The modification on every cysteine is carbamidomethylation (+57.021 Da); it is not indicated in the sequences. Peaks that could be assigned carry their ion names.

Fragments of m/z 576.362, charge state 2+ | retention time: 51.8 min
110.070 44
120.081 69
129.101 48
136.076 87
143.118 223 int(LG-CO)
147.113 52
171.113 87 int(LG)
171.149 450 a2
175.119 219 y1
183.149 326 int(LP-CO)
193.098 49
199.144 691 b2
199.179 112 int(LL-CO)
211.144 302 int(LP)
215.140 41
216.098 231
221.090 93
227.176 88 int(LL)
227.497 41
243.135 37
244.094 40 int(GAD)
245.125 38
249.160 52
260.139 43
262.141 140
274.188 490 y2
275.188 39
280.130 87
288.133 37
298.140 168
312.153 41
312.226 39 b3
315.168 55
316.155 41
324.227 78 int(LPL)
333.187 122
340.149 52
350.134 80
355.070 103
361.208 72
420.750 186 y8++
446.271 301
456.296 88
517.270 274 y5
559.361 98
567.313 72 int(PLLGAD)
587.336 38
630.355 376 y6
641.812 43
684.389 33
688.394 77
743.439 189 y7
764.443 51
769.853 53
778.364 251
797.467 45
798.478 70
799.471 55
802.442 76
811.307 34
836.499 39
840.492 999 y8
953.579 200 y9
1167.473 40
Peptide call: VVLPLLGADVR - 0.99
Monoisotopic mass: 1150.7074 Da
Intensity explained: 62%
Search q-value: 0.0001
Measured neutral mass: 1150.709 Da

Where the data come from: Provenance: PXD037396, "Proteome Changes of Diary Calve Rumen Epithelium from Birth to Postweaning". The sample is from Bos taurus. Digestion protease: trypsin. The mass spectrometer used was Q Exactive HF, with HCD as the fragmentation method.